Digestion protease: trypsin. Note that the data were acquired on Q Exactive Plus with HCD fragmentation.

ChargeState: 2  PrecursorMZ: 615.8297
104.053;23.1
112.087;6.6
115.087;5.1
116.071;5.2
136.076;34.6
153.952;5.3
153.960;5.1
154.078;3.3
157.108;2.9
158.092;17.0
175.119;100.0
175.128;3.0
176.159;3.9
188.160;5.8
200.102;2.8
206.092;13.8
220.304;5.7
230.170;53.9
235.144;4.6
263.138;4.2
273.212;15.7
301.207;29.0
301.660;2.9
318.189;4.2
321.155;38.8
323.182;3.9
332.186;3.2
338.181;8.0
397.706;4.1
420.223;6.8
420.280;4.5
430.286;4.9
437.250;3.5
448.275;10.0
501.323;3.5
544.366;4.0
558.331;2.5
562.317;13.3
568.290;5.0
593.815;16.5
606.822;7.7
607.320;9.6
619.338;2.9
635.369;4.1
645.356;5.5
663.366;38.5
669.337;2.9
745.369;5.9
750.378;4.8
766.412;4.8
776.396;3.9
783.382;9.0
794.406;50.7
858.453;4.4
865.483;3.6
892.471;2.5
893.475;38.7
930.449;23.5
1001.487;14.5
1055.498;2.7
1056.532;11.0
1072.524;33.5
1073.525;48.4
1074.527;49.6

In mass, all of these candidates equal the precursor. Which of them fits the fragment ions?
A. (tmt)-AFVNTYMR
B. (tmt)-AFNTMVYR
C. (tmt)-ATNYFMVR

Answer: B

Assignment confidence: 0.99
Assignments: 104.05 is imm. M; 112.09 is imm. R-NH3; 136.08 is imm. Y; 157.11 is y1-H2O; 158.09 is y1-NH3; 175.12 is y1; 230.17 is tag ion; 235.14 is int(VY-CO); 263.14 is int(VY); 273.21 is a1; 301.21 is b1; 321.16 is y2-NH3; 338.18 is y2; 420.22 is y3-NH3; 420.28 is a2; 437.25 is y3; 448.28 is b2; 562.32 is b3; 568.29 is y4; 606.82 is prec-H2O^2; 607.32 is prec-NH3^2; 635.37 is a4; 645.36 is b4-H2O; 663.37 is b4; 669.34 is y5; 766.41 is a5; 776.40 is b5-H2O; 783.38 is y6; 794.41 is b5; 865.48 is a6; 893.48 is b6; 930.45 is y7; 1056.53 is b7